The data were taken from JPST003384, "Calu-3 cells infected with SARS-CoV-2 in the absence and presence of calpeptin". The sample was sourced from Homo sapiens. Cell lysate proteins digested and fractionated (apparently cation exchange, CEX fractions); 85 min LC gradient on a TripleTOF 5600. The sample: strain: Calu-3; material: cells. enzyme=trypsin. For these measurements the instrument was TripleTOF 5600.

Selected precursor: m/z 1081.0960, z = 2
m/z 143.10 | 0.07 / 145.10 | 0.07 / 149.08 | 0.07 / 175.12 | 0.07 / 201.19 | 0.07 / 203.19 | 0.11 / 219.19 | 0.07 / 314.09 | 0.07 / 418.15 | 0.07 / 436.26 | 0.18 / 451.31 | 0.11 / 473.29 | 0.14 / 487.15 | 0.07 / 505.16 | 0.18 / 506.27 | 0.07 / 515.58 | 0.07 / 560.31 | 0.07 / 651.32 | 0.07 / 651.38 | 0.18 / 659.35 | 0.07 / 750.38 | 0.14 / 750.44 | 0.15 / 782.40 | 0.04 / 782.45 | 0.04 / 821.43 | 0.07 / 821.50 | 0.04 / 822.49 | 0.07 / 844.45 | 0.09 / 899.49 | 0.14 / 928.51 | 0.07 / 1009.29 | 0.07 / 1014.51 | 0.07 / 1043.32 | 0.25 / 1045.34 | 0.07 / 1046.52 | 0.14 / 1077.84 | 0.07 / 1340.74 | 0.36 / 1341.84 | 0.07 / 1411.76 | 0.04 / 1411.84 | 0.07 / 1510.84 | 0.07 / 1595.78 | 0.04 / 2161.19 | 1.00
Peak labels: {"175.12": "y1", "473.29": "y5", "659.35": "y7", "1340.74": "y14", "1411.76": "y15", "1510.84": "y16", "821.43": "b5", "2161.19": "parent"}
Match: [iTRAQ8plex]-MSQVAPSLSALIGEAVGAR
Confidence in the match: highly likely
Calculated mass: 2160.1879 Da | Protein: Nucleolar protein 56 (NOP56, O00567) | Residues: 289-307 | Precursor neutral mass: 2160.177 Da